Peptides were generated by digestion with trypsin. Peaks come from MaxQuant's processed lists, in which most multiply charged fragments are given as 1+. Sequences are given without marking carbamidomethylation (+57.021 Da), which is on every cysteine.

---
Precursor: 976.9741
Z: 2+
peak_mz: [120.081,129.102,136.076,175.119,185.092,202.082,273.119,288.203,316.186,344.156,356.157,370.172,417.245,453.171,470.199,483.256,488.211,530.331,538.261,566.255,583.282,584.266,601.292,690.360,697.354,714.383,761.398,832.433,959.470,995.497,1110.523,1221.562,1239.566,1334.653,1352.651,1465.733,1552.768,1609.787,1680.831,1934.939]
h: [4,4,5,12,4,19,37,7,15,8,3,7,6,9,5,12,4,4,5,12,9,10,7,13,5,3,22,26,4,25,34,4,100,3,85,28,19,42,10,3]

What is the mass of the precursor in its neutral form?
Computed: 1951.934 Da. Method: (m/z − 1.00728) × 2.

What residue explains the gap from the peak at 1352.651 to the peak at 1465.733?
The separation is 113.082, consistent with leucine or isoleucine (L/I) at residue mass 113.084.

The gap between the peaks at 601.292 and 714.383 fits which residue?
The observed gap, 113.091, agrees with the residue mass of leucine or isoleucine (L/I), 113.084.

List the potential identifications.
* SNAAGSLIEDYAACLELR | high

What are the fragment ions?
imm(Y) at 136.076 | y1 at 175.119 | b2 at 202.082 | b3 at 273.119 | y2 at 288.203 | b4 at 344.156 | y3 at 417.245 | b6-H2O at 470.199 | b6 at 488.211 | y4 at 530.331 | b7-H2O at 583.282 | b7-NH3 at 584.266 | b7 at 601.292 | y5 at 690.360 | b8-NH3 at 697.354 | b8 at 714.383 | y6 at 761.398 | y7 at 832.433 | y8 at 995.497 | y9 at 1110.523 | y10-H2O at 1221.562 | y10 at 1239.566 | y11 at 1352.651 | y12 at 1465.733 | y13 at 1552.768 | y14 at 1609.787 | y15 at 1680.831

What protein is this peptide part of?
Nuclear pore complex protein Nup205 (LOC104222422, A0A1U7VVX9, Nicotiana sylvestris), residues 514 to 531 (other genes whose proteins hold it: 3).

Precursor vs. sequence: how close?
The mass error is +1.4 ppm, as the calculated m/z is 976.9727.

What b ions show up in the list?
b2, b3, b4, b6, b7 and b8.

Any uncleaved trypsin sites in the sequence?
None were missed.